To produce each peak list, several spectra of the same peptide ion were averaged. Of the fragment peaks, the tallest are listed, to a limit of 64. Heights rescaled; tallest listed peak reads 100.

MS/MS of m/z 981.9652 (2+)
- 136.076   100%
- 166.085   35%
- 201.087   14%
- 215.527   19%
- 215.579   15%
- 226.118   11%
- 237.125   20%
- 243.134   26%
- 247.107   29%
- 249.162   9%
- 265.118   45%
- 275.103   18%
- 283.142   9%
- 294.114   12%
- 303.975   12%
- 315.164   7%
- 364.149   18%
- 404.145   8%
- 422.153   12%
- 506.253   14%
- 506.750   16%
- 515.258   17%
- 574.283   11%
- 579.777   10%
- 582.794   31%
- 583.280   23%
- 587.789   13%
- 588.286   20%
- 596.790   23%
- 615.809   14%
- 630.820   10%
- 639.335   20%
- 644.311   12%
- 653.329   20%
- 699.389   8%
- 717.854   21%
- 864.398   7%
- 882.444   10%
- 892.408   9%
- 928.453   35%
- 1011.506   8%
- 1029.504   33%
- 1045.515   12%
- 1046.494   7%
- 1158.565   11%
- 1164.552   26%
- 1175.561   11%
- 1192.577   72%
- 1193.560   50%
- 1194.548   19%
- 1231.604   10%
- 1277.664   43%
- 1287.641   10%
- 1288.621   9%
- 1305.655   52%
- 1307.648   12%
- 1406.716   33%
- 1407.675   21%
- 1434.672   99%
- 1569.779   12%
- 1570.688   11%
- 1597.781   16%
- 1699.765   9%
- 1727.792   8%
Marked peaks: 166.085 y1 +F | 237.125 y2 +A | 699.389 b6 | 928.453 b8 +ND | 1029.504 b9 +T | 515.258 b9 2+ | 1192.577 b10 +Y | 596.790 b10 2+ | 1305.655 b11 +L | 653.329 b11 2+ | 1434.672 b12 +E | 717.854 b12 2+ | 1597.781 b13 +Y | 1011.506 b9-H2O | 506.253 b9-H2O 2+ | 506.750 b9-NH3 2+ | 1175.561 b10-NH3 | 587.789 b10-H2O 2+ | 588.286 b10-NH3 2+ | 1287.641 b11-H2O | 1288.621 b11-NH3 | 644.311 b11-H2O 2+ | 1277.664 a11 | 1406.716 a12 | 1569.779 a13 | 201.087 internal-EA | 226.118 internal-PQ | 243.134 internal-LE | 247.107 internal-TY-H2O | 265.118 internal-TY | 283.142 internal-GPQ | 364.149 internal-YEA | 404.145 internal-EYE-H2O | 422.153 internal-EYE | 136.076 imm(Y)
Putative peptide: FGPQIRNDTYLEYEAF
How sure: firm
Elemental formula: C91H127N21O28
Monoisotopic mass: 1961.9159 Da
Protein: Nucleoside-specific channel-forming protein Tsx (tsx, P0A927)
Location: 49-64
Species: Escherichia coli
Residues the ladder does not order: F1-R6, N7-D8

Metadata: Organism of origin: Escherichia coli. Fragmentation was done with HCD.